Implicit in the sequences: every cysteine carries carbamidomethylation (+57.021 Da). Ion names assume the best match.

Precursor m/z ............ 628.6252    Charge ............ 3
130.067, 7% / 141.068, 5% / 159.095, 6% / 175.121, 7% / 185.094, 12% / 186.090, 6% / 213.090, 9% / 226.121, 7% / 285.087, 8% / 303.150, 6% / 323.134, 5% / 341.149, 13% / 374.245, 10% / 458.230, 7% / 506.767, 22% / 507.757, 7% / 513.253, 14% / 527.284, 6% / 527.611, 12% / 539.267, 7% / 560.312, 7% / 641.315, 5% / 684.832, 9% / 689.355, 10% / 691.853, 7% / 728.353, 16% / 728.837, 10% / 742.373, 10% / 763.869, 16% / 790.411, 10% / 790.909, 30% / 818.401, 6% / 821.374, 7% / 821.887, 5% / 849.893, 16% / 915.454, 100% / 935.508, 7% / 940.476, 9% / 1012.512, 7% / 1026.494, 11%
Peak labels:
  175.121 y1 +R
  689.355 y5
  940.476 y8 +GGH
  539.267 y9^2 +H
  641.315 y11^2 +GF
  684.832 y12^2 +S
  728.353 y13^2 +S
  763.869 y14^2 +A
  821.374 y15^2 +D
  849.893 y16^2 +G
  186.090 b3 +GGA
Best candidate: GGAGDASSGFHGGHFVHMR (firm)
Modified residues: none | Formula: C80H114N28O24S | Precursor error: +13.6 ppm | Observed mass: 1882.854 Da | Peptide ends: one end was not made by the enzyme | Stretches of unproven order: G1-A3, G9-F10, G12-H14, F15-M18

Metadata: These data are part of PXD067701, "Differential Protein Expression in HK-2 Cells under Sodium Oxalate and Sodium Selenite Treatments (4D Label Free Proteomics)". Taxon: Homo sapiens. Sample conditions: strain: HK-2; material: cells; treatment: sodium oxalate. The enzyme used for digestion was trypsin. Fragmentation by HCD; spectra measured on Q Exactive.